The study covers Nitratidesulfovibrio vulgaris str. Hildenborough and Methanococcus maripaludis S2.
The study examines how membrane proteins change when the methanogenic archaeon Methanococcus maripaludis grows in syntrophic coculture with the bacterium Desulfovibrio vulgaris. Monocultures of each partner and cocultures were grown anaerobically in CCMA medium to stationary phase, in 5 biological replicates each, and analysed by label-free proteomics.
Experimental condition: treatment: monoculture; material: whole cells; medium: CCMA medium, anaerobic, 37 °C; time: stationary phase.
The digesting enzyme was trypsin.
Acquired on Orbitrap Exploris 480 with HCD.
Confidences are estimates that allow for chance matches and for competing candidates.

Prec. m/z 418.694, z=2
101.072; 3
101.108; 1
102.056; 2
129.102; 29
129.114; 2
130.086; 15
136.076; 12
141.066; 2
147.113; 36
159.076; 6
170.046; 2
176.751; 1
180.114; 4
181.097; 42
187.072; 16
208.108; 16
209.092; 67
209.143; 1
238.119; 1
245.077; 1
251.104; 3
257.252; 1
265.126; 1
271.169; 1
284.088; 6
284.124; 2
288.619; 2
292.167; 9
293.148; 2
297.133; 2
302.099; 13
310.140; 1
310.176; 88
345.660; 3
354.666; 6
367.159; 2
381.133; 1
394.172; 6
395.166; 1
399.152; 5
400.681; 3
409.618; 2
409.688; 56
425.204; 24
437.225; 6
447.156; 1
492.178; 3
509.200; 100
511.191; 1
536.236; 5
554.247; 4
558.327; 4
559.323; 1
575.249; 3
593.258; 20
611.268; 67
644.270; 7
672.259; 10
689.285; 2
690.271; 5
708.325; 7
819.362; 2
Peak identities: 147.113 is y1 +K; 310.176 is y2 +Y; 425.204 is y3 +D; 554.247 is y4 +E; 611.268 is y5 +G; 708.325 is y6 +P; 354.666 is y6²⁺; 690.271 is b6; 129.102 is y1-H2O; 130.086 is y1-NH3; 292.167 is y2-H2O; 293.148 is y2-NH3; 536.236 is y4-H2O; 593.258 is y5-H2O; 297.133 is y5-H2O²⁺; 345.660 is y6-H2O²⁺; 208.108 is b2-H2O; 209.092 is b2-NH3; 394.172 is b4-H2O; 509.200 is b5-H2O; 672.259 is b6-H2O; 101.072 is a1; 409.688 is precursor-H2O²⁺; 159.076 is int. GE-CO; 187.072 is int. GE; 245.077 is int. ED; 284.088 is int. GED-H2O; 284.124 is int. PGE; 302.099 is int. GED; 399.152 is int. PGED; 101.108 is imm(K); 102.056 is imm(E); 136.076 is imm(Y)
Interpretation: QPGEDYK
How sure: 0.99
Not ruled out: none
Modifications: none
Share of listed intensity explained: 86%
Protein: Methyl-coenzyme M reductase subunit gamma (mcrG, Q6LWZ6)
Residues: 47-53
Precursor neutral mass: 835.373 Da
Order not fixed by the main ion series: none